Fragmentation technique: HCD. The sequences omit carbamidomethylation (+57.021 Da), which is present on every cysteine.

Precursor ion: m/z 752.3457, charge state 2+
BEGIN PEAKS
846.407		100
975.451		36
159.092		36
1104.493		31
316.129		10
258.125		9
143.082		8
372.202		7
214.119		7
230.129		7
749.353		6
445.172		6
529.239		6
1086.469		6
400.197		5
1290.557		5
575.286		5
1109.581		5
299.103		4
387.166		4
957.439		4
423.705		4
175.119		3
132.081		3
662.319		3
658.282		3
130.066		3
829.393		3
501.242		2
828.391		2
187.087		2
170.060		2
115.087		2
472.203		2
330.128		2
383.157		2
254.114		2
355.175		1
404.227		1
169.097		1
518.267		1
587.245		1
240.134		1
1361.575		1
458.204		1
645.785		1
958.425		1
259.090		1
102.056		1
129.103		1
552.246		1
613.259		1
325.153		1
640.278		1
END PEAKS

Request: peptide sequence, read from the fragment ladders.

The uncharged mass of the precursor at m/z 752.3457 (2+) is 1502.677 Da.

y ions in order from the C-terminus, measured from water plus a proton (19.018):
y1 175.119: +156.101 = R
y(n) 404.227: +229.108 = perhaps Q + T (order unknown)
y(n) 518.267: +114.040 = N
y(n) 575.286: +57.019 = G
y(n) 662.319: +87.033 = S
y(n) 749.353: +87.034 = S
y(n) 846.407: +97.054 = P
y(n) 975.451: +129.044 = E
y(n) 1104.493: +129.042 = E
y(n) 1290.557: +186.064 = W
Last y ion to MH+: 213.13 = perhaps G + R, or N + V (order unknown)

b series from the N-terminal end, starting value H+ (1.007):
b2 143.082: +142.075 = a mass that would fit A + A
b3 214.119: +71.037 = A
b4 400.197: +186.078 = W
b5 529.239: +129.042 = E
b6 658.282: +129.043 = E

From these steps alone: [142.075 Da]AWEEPSSGN[229.108 Da]R.

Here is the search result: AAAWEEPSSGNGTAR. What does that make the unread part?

AA accounts for the 142.075 gap (calc. 142.074).
GTA accounts for the 229.108 gap (calc. 229.106).
Its calculated mass is 1502.675 Da, and the precursor gives 1502.677.

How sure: 99%
Interpreted peaks: {"102.056": "imm. E", "115.087": "a2", "143.082": "b2", "159.092": "imm. W", "175.119": "y1", "214.119": "b3", "230.129": "int AW-CO", "258.125": "int AW", "259.090": "int EE", "316.129": "int WE", "372.202": "a4", "387.166": "int AWE", "400.197": "b4", "404.227": "y4", "423.705": "y9++", "445.172": "int WEE", "458.204": "int AAWE", "501.242": "y5-NH3", "518.267": "y5", "529.239": "b5", "575.286": "y6", "640.278": "b6-H2O", "645.785": "y12++", "658.282": "b6", "662.319": "y7", "749.353": "y8", "828.391": "y9-H2O", "829.393": "y9-NH3", "846.407": "y9", "957.439": "y10-H2O", "958.425": "y10-NH3", "975.451": "y10", "1086.469": "y11-H2O", "1104.493": "y11", "1290.557": "y12"}